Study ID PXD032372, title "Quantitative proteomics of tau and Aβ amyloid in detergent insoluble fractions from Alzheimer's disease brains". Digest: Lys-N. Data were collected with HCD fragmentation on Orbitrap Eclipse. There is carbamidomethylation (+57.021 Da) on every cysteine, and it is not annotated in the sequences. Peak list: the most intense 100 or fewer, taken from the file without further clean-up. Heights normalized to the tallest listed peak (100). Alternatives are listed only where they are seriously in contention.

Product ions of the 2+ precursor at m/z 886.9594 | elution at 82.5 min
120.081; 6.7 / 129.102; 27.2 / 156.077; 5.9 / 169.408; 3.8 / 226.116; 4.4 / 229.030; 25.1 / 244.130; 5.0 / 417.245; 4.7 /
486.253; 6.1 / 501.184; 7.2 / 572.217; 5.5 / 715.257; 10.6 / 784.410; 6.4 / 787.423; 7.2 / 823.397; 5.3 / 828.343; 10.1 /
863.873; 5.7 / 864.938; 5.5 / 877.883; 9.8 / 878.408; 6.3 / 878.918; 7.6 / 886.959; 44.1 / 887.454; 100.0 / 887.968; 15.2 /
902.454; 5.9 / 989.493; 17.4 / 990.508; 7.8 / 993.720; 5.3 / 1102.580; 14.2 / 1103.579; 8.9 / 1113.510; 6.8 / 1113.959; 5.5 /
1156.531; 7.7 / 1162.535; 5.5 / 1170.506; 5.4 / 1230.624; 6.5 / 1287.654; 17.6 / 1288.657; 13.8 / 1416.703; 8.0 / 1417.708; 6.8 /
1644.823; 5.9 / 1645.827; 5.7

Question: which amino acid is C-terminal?
It is glutamate (E).

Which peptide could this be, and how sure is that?
KDLEGQLSDLEQRLE
Confidence in the match: probable, 90%
Alternative assignments: none found

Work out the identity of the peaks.
- 226.12: b2-H2O
- 244.13: b2
- 417.25: y3
- 486.25: b4
- 784.41: b7
- 787.42: y6
- 886.96: parent++
- 902.45: y7
- 989.49: y8
- 1102.58: y9
- 1103.58: y9 isotope
- 1230.62: y10
- 1287.65: y11
- 1288.66: y11 isotope
- 1416.70: y12
- 1417.71: y12 isotope
- 1644.82: y14
- 1645.83: y14 isotope